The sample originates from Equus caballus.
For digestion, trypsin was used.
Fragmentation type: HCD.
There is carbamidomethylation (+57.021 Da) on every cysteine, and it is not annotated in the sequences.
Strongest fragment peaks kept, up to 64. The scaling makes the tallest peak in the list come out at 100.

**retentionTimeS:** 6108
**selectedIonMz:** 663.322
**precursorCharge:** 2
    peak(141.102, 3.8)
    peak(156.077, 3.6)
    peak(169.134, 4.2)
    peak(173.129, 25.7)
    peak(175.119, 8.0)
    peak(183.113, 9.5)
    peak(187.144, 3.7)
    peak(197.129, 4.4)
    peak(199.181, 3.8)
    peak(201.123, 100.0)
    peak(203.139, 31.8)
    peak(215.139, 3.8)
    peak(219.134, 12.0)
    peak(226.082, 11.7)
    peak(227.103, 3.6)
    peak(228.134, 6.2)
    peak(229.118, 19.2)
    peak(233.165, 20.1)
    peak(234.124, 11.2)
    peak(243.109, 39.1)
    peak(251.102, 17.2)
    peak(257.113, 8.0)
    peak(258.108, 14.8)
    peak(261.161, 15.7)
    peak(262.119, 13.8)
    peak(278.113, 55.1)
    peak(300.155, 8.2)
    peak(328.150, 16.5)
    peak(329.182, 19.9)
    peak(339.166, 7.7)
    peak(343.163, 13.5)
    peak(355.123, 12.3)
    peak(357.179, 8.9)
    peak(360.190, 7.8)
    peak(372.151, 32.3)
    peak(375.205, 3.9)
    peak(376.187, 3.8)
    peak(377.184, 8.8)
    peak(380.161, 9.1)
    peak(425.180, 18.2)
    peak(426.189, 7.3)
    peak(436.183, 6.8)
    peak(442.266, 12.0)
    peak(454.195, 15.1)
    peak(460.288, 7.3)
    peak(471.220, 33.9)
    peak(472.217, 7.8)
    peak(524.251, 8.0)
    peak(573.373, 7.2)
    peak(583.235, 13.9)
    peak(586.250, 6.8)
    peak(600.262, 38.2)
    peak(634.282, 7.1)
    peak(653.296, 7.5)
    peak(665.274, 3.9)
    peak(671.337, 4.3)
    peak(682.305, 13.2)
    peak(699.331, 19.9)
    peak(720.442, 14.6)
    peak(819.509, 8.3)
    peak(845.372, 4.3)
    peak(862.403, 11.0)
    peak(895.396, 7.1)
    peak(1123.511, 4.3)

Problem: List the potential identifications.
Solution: DINQEVYNFLA, secure, 99%

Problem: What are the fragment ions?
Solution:
| m/z | ion |
|---|---|
| 201.123 | a2 |
| 600.262 | b5 |
| 471.220 | b4 |
| 372.151 | internal NQE |
| 203.139 | y2 |
| 699.331 | b6 |
| 229.118 | b2 |
| 425.180 | internal YNF |
| 454.195 | b4-NH3 |
| 583.235 | b5-NH3 |
| 343.163 | b3 |
| 682.305 | b6-NH3 |
| 862.403 | b7 |
| 357.179 | internal QEV |
| 377.184 | internal VYN |
| 524.251 | internal VYNF |
| 339.166 | internal QEV-H2O |
| 671.337 | a6 |
| 1123.511 | b9 |
| 845.372 | b7-NH3 |
| 375.205 | internal NFL |

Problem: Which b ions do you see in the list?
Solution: b2, b3, b4, b5, b6, b7 and b9.